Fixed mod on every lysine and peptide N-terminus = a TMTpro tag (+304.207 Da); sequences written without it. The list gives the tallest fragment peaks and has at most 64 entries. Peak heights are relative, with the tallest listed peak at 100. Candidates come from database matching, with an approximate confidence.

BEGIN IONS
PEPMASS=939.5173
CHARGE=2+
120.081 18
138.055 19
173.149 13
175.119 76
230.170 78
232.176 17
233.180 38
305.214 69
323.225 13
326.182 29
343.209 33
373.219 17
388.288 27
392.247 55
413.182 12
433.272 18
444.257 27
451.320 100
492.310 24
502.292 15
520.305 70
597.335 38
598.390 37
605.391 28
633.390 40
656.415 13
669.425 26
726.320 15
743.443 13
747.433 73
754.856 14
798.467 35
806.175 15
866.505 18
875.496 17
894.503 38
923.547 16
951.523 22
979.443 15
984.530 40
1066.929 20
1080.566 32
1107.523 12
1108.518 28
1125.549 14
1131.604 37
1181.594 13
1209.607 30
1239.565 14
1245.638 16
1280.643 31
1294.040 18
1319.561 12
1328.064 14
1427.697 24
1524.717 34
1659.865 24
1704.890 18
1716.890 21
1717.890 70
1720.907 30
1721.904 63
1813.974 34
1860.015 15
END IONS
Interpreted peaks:
451.320	y1+
747.433	b4+
520.305	b2+
305.214	tag ion
392.247	b1+
633.390	b3+
984.530	y6+
894.503	b5+
1131.604	y7+
598.390	y2+
798.467	y4+
1080.566	b7+
1280.643	b9+
1209.607	b8+
605.391	a3+
669.425	y3+
492.310	a2+
951.523	b6+
120.081	imm(F)
866.505	a5+
1245.638	y8+
502.292	b2-H2O+
Possible identities:
1. SQLNFGEEAFK - 99%
Modified residues: only the fixed ones; Theoretical neutral mass: 1877.0180 Da; Matched intensity: 45%; Backbone bonds with an ion: 10 of 10; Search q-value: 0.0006; Source protein: Unconventional myosin-VIIb (Myo7b, Q99MZ6); Residues: 1064-1074; Taxon: Mus musculus; Precursor neutral mass: 1877.020 Da

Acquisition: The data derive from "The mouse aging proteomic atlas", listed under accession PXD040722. The sample under study is from Mus musculus. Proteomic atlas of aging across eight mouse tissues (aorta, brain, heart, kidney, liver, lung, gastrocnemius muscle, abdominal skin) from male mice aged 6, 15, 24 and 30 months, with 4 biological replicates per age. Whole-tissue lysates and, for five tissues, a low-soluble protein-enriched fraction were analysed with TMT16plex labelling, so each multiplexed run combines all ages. Sample details: strain: C57BL/6J; genotype: wild type; mixed in run: ages 6, 15, 24 and 30 months. Protease: trypsin. Acquired on Orbitrap Fusion Lumos.